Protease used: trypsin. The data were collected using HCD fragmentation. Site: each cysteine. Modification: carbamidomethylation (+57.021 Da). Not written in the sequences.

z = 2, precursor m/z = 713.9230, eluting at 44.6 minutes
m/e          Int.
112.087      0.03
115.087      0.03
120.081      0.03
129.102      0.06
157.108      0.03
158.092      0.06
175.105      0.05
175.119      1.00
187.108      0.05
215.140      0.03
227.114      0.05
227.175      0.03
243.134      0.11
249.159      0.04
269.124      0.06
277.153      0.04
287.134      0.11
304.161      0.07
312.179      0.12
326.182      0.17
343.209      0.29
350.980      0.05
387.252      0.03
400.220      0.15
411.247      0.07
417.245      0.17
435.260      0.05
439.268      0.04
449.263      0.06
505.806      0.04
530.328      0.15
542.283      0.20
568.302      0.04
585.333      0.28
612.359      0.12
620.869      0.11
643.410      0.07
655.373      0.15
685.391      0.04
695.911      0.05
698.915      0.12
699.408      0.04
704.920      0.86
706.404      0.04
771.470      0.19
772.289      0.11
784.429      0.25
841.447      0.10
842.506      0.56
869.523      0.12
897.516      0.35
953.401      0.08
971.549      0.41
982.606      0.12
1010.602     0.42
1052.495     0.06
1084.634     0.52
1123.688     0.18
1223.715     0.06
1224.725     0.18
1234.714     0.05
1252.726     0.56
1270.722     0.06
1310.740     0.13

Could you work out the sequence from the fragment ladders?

The precursor at m/z 713.9230 with charge 2+ has a neutral mass of 1425.831 Da.

y series (read from the C-terminus; start 19.018, water plus a proton):
y1 175.119: +156.101 = R
y2 304.161: +129.042 = E
y3 417.245: +113.084 = L/I
y4 530.328: +113.083 = L/I
y5 643.410: +113.082 = L/I
y6 771.470: +128.060 = Q
y7 842.506: +71.036 = A
y8 971.549: +129.043 = E
y9 1084.634: +113.085 = L/I
From: last y ion; to: whole peptide (MH+); difference: 342.20 = residues not identified by this step

Take a proton (1.007) as the start and read the b series from the N-terminus:
b2 187.108: +186.101 = tentatively S + V, order unknown
b3 343.209: +156.101 = R
b5 585.333: +242.124 = tentatively E + L/I, or K + N, order unknown
b7 784.429: +199.096 = tentatively A + Q, order unknown
b8 897.516: +113.087 = L/I
b9 1010.602: +113.086 = L/I
b10 1123.688: +113.086 = L/I
b11 1252.726: +129.038 = E
From the last b ion to the whole peptide (MH+ - H2O): 156.10 = R

Together the steps give [186.101]RLEAQLLLER, with each open stretch written as its mass. I and L are not distinguished.

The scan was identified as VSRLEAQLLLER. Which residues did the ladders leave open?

186.101 Da is VS, whose residues add up to 186.100.
The peptide's calculated mass is 1425.830 Da.

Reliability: 99%
Peak identities: y_1 = 175.119; y_2 = 304.161; y_3 = 417.245; y_4 = 530.328; y_5 = 643.410; y_6 = 771.470; y_7 = 842.506; y_8 = 971.549; y_9 = 1084.634; y_10 2+ = 620.869; b_2 = 187.108; b_3 = 343.209; b_5 = 585.333; b_7 = 784.429; b_8 = 897.516; b_8 2+ = 449.263; b_9 = 1010.602; b_9 2+ = 505.806; b_10 = 1123.688; b_11 = 1252.726; y_1-H2O = 157.108; y_1-NH3 = 158.092; y_2-NH3 = 287.134; y_3-NH3 = 400.220; y_10-NH3 = 1223.715; y_10-NH3 2+ = 612.359; y_11-NH3 = 1310.740; y_11-H2O 2+ = 655.373; b_3-NH3 = 326.182; b_4-NH3 = 439.268; b_5-NH3 = 568.302; b_11-H2O = 1234.714; a_8 = 869.523; a_9 = 982.606; a_11 = 1224.725; prec-H2O 2+ = 704.920; int. LE-CO = 215.140; int. LL = 227.175; int. LE = 243.134; immonium R-NH3 = 112.087